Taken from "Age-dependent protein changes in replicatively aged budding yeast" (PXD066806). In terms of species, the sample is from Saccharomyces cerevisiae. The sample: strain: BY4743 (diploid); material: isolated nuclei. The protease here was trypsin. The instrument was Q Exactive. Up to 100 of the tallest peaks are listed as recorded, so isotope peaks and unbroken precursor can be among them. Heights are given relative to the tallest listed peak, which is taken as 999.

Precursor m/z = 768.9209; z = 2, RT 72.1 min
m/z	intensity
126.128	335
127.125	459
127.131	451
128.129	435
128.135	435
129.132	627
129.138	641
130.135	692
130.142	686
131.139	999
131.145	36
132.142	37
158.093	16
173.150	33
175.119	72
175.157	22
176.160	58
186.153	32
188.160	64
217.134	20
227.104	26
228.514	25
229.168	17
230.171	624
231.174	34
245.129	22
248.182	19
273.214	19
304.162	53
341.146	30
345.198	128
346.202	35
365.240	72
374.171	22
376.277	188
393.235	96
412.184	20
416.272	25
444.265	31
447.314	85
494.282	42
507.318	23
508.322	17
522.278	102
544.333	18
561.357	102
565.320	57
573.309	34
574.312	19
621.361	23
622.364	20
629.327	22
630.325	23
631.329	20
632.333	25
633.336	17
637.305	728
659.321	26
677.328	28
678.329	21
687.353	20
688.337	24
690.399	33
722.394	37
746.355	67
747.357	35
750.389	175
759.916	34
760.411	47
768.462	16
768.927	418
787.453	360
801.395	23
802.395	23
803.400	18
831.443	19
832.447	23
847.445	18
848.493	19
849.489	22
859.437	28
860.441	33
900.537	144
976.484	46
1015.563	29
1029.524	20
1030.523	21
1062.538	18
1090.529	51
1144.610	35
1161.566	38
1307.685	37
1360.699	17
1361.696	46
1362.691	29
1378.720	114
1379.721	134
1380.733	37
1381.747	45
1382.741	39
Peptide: [TMT6plex]-YEDLPENAK[TMT6plex] (high)
Mods: a TMT 6/10/11-plex tag on the N-terminus and a TMT 6/10/11-plex tag on K9; Theoretical neutral mass: 1535.8237 Da; Precursor error: +2.3 ppm; Explained intensity: 83%; Bond coverage: 8 of 8; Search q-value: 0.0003; From protein: Adenylosuccinate synthetase (ADE12, P80210); Location: 393-401; Precursor neutral mass: 1535.827 Da; Stretches of unproven order: none
Peak annotations: 376.277 [y1], 447.314 [y2], 561.357 [y3], 690.399 [y4], 787.453 [y5], 900.537 [y6], 1015.563 [y7], 1144.610 [y8], 393.235 [b1], 522.278 [b2], 637.305 [b3], 750.389 [b4], 847.445 [b5], 976.484 [b6], 1090.529 [b7], 1161.566 [b8], 544.333 [y3-17], 365.240 [a1], 494.282 [a2], 722.394 [a4], 1062.538 [a7], 759.916 [prec-18(2+)], 760.411 [prec-17(2+)], 768.927 [prec(2+)], 227.104 [internal PE], 341.146 [internal PEN], 412.184 [internal PENA], 230.171 [whole tag], 126.128 [tag reporter], 127.125 [tag reporter], 127.131 [tag reporter], 128.129 [tag reporter], 128.135 [tag reporter], 129.132 [tag reporter], 129.138 [tag reporter], 130.135 [tag reporter], 130.142 [tag reporter], 131.139 [tag reporter], 131.145 [tag reporter], 132.142 [tag reporter M+1], 231.174 [whole tag M+1]